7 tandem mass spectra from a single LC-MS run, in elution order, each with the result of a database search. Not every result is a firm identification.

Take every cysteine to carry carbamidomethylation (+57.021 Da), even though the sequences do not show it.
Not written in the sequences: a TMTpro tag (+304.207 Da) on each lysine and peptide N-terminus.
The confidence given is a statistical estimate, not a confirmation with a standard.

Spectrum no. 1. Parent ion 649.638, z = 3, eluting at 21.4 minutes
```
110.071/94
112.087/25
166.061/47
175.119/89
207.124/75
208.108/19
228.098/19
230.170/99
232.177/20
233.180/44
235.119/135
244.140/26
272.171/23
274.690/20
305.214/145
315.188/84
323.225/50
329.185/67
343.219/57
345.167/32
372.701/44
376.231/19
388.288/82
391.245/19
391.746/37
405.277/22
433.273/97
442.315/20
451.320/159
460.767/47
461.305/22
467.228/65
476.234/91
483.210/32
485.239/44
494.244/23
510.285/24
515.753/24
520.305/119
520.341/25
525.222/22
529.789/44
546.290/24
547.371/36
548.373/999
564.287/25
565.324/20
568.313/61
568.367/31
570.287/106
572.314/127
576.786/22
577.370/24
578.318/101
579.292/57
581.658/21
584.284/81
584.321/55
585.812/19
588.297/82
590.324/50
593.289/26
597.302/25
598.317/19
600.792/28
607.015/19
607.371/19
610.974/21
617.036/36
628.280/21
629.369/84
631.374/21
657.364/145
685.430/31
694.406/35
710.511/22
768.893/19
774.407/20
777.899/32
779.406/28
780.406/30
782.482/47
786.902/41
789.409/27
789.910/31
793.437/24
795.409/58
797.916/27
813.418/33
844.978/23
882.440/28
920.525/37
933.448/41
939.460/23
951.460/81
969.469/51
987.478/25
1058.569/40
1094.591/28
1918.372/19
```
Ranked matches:
* QSHSS(+79.97)SS(+79.97)PHPK - 50%
* QSHSSS(+79.97)S(+79.97)PHPK - 30%
* QSHSS(+79.97)S(+79.97)SPHPK - 10%
* QSHS(+79.97)SSS(+79.97)PHPK - 5%
Peak annotations, assuming the first: 110.071 -> immonium H; 274.690 -> y2(2+); 305.214 -> intact tag; 329.185 -> b3(2+); 343.219 -> y3(2+); 372.701 -> b4(2+); 391.746 -> y4(2+); 405.277 -> a1; 433.273 -> b1; 451.320 -> y1; 520.305 -> b2; 548.373 -> y2; 629.369 -> a3; 657.364 -> b3; 685.430 -> y3; 782.482 -> y4; 813.418 -> b5-98

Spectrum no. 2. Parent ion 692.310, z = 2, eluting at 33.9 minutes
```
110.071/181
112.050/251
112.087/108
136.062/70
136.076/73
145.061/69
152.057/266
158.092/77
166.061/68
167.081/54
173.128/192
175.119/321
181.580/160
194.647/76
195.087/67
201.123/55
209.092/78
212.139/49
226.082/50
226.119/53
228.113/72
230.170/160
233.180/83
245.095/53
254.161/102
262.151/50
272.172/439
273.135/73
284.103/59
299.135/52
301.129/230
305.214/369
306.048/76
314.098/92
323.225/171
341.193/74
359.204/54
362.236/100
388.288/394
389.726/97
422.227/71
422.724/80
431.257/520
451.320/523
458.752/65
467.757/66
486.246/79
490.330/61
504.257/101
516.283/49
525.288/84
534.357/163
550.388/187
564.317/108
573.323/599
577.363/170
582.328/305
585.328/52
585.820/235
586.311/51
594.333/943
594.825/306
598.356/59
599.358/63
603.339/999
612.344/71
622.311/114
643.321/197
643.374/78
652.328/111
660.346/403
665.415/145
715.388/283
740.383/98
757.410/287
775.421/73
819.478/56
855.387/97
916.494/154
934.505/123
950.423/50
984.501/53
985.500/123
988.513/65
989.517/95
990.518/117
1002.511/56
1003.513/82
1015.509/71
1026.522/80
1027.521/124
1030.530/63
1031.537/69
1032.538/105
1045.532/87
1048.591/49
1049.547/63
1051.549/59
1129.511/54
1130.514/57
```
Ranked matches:
* GS(+79.97)PRYS(+79.97)PR - 98%
Peak annotations: 112.087 -> immonium R-17; 136.076 -> immonium Y; 158.092 -> y1-17; 175.119 -> y1; 254.161 -> y2-18; 272.172 -> y2; 305.214 -> intact tag; 341.193 -> y3-98; 362.236 -> b1; 431.257 -> b2-98; 504.257 -> y4-98; 643.321 -> precursor-98(2+); 660.346 -> y5-98; 757.410 -> y6-98; 855.387 -> y6

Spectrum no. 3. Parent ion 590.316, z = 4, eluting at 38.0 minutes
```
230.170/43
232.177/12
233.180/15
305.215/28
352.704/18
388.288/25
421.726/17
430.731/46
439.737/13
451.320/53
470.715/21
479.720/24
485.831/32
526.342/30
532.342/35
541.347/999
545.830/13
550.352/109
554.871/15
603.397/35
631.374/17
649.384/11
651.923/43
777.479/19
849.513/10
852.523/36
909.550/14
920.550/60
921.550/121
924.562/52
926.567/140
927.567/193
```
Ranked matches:
* SRSS(+79.97)SS(+79.97)PPPKQK - 30%
* S(+79.97)RSSSS(+79.97)PPPKQK - 20%
* SRS(+79.97)SSS(+79.97)PPPKQK - 20%
* SRSS(+79.97)S(+79.97)SPPPKQK - 5%
Peak annotations, assuming the first: 305.215 -> intact tag; 352.704 -> b4-98(2+); 451.320 -> y1; 479.720 -> b6-98(2+); 554.871 -> y4(2+); 603.397 -> y5(2+); 651.923 -> y6(2+)

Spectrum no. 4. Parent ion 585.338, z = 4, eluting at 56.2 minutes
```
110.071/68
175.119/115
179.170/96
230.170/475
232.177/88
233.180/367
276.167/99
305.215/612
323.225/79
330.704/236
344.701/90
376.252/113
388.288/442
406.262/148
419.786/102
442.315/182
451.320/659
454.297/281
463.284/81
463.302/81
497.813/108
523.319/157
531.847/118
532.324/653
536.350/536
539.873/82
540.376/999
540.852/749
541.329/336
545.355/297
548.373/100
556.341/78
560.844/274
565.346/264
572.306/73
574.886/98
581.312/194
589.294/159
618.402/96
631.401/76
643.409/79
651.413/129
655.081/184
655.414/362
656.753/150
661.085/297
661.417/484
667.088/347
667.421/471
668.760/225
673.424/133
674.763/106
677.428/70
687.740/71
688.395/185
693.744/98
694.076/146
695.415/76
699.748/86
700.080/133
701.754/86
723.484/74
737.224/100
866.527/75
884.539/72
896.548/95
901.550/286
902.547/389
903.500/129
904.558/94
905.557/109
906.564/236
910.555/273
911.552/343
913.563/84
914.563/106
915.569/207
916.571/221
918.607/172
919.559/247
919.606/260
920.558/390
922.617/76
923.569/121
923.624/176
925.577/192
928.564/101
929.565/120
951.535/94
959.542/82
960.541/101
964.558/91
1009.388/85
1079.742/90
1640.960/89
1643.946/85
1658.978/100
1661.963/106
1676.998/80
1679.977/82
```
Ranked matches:
* TKS(+79.97)SS(+79.97)PVKK - 95%
Peak annotations: 305.215 -> intact tag; 406.262 -> b1; 419.786 -> b2(2+); 442.315 -> y2(2+); 451.320 -> y1; 454.297 -> b3-98(2+); 497.813 -> b4-98(2+); 540.376 -> y4(2+); 560.844 -> precursor-98(4+); 574.886 -> y5-98(2+); 581.312 -> b5-98(2+); 618.402 -> y6-98(2+); 1079.742 -> y4

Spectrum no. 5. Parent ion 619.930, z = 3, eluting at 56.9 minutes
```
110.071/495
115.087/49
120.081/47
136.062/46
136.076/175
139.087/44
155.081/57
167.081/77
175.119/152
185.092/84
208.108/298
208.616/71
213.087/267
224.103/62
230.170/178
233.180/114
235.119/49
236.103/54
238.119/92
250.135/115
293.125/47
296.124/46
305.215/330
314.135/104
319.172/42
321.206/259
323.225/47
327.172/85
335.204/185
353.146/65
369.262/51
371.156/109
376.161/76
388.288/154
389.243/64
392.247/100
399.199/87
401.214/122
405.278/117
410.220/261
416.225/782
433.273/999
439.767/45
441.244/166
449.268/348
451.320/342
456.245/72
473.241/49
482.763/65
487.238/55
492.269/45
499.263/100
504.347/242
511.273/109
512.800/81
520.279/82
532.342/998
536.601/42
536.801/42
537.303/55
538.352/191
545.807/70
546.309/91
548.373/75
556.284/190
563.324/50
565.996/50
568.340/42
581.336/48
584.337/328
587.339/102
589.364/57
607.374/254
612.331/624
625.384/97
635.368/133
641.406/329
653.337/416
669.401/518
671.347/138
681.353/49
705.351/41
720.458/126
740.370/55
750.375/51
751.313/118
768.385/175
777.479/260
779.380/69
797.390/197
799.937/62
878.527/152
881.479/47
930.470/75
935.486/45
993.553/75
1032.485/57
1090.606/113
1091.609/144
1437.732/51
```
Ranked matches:
* SGYSS(+79.97)PGSPGT(+79.97)PGSR - 85%
* SGYS(+79.97)SPGSPGT(+79.97)PGSR - 15%
Peak annotations, assuming the first: 136.076 -> immonium Y; 175.119 -> y1; 208.616 -> y4(2+); 250.135 -> y5-98(2+); 305.215 -> intact tag; 319.172 -> y3; 327.172 -> y7-98(2+); 376.161 -> y7(2+); 392.247 -> b1; 399.199 -> y4-17; 416.225 -> y4; 449.268 -> b2; 499.263 -> y5-98; 556.284 -> y6-98; 584.337 -> a3; 612.331 -> b3; 653.337 -> y7-98; 681.353 -> b4-18; 740.370 -> y8-98; 751.313 -> y7; 768.385 -> b5-98; 797.390 -> y9-98

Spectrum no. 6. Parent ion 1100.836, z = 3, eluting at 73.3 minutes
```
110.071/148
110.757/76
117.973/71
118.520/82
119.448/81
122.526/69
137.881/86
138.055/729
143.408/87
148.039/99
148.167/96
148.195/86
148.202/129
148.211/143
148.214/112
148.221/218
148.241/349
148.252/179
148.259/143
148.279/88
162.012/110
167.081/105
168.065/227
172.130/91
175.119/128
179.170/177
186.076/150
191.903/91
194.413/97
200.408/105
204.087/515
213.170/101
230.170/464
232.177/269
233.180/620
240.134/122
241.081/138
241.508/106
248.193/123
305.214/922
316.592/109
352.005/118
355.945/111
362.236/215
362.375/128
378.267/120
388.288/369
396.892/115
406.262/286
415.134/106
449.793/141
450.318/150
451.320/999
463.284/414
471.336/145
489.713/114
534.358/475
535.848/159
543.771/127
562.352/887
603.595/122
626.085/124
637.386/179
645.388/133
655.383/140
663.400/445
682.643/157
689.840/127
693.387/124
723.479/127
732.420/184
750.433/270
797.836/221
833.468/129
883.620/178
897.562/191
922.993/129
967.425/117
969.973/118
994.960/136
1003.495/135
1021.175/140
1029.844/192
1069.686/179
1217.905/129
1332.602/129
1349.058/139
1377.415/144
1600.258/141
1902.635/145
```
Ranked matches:
* TGVTSTS(+79.97)DS(+79.97)EEEGDDQEGEKK - 40%
* TGVTST(+79.97)SDS(+79.97)EEEGDDQEGEKK - 25%
* TGVTST(+79.97)S(+79.97)DSEEEGDDQEGEKK - 20%
Peak annotations, assuming the first: 305.214 -> intact tag; 378.267 -> a1; 406.262 -> b1; 451.320 -> y1; 463.284 -> b2; 534.358 -> a3; 562.352 -> b3; 645.388 -> b4-18; 655.383 -> y6-17(2+); 663.400 -> b4; 732.420 -> b5-18; 750.433 -> b5; 833.468 -> b6-18; 883.620 -> y2; 1069.686 -> y4

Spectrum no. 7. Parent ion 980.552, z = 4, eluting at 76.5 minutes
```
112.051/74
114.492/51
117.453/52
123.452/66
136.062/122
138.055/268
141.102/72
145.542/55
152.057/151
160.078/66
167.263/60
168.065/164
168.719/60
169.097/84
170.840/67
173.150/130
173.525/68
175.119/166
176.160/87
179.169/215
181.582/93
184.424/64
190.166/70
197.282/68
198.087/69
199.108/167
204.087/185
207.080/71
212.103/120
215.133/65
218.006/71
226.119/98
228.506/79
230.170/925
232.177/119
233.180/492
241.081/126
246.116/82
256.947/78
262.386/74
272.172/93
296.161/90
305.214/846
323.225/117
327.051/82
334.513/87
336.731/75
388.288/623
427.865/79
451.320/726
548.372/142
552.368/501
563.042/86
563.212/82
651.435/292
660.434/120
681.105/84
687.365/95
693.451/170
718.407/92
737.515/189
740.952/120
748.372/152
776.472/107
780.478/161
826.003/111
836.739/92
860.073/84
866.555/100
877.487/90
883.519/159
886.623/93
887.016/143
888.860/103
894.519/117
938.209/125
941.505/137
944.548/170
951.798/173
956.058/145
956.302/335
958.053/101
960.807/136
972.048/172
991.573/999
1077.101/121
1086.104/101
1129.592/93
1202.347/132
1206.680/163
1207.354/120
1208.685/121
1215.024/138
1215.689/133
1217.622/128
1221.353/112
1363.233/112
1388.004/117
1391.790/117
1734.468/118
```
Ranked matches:
* KESKEEETS(+79.97)IDVAGKPNEVTK - 75%
* KESKEEET(+79.97)SIDVAGKPNEVTK - 20%
Peak annotations, assuming the first: 305.214 -> intact tag; 451.320 -> y1; 552.368 -> y2; 651.435 -> y3; 660.434 -> internal VAGK; 693.451 -> b4(2+); 737.515 -> b1; 740.952 -> y8(2+); 776.472 -> y9(2+); 780.478 -> y4; 826.003 -> y10(2+); 866.555 -> b2; 877.487 -> y5-17; 883.519 -> y11(2+); 887.016 -> b7(2+); 894.519 -> y5; 956.058 -> precursor-98(4+); 956.302 -> precursor-98(4+) 13C; 972.048 -> b9-98(2+); 991.573 -> y6; 1086.104 -> b11-98(2+); 1129.592 -> y15-18(2+)

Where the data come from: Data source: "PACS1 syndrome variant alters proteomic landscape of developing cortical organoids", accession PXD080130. Sample origin: Homo sapiens. The sample: material: cortical organoids. The peptides come from proteins digested with trypsin. Instrument and fragmentation method: Orbitrap Fusion Lumos, HCD.